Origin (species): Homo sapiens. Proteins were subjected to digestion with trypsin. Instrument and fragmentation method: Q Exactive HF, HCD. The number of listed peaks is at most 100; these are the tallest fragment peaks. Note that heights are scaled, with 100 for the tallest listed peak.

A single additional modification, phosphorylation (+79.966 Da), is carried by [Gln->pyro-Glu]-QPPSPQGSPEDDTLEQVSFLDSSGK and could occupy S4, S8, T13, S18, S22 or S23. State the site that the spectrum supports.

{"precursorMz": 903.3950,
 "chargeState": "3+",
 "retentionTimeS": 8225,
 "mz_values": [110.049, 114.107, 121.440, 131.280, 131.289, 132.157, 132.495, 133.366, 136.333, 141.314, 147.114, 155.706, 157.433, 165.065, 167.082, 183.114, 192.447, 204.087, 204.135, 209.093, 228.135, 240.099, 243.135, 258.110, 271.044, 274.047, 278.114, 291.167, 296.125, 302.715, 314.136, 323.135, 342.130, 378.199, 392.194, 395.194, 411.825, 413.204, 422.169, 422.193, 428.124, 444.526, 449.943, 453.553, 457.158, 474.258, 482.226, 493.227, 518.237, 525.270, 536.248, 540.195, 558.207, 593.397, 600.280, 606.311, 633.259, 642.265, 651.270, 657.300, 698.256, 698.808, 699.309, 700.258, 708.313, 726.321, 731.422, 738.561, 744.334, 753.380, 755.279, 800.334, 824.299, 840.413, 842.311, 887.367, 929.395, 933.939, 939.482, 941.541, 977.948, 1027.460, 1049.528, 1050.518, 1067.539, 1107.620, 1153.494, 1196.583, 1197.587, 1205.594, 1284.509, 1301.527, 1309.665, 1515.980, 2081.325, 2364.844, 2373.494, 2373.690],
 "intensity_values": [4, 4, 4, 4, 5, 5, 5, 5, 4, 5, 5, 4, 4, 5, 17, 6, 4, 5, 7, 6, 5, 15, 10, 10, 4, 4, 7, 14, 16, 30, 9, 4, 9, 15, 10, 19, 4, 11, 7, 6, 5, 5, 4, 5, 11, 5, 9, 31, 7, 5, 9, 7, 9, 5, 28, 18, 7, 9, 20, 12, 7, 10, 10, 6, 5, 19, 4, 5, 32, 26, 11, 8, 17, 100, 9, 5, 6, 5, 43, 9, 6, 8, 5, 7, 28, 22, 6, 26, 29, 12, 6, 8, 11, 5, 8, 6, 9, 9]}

Modified at S4: [Gln->pyro-Glu]-QPPS[Phospho]PQGSPEDDTLEQVSFLDSSGK. Judged by b6 at 698.256 and b7 at 755.279, the fit is to S4 and not to S8. b6 at 698.256, b7 at 755.279 and b8 at 842.311 can be explained by S4 but not by T13. It is S4, and not S18, that fits y8 at 840.413, y9 at 939.482 and y10 at 1067.539.

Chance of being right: 0.99
What each peak is: 147.114 = y1, 204.135 = y2, 209.093 = b2, 228.135 = int. QV, 240.099 = int. EQ-H2O, 243.135 = int. LE, 258.110 = int. EQ, 291.167 = y3, 296.125 = int. SPE-H2O, 314.136 = int. SPE, 342.130 = int. PED, 378.199 = y4, 457.158 = int. PEDD, 493.227 = y5, 525.270 = y10-H2O^2, 558.207 = int. PEDDT, 600.280 = b6-H3PO4, 606.311 = y6, 657.300 = b7-H3PO4, 698.256 = b6, 744.334 = b8-H3PO4, 753.380 = y7, 755.279 = b7, 824.299 = b8-H2O, 840.413 = y8, 842.311 = b8, 933.939 = y17^2, 939.482 = y9, 1049.528 = y10-H2O, 1050.518 = y10-NH3, 1067.539 = y10, 1196.583 = y11, 1197.587 = y11 isotope, 1301.527 = b13-H3PO4, 1309.665 = y12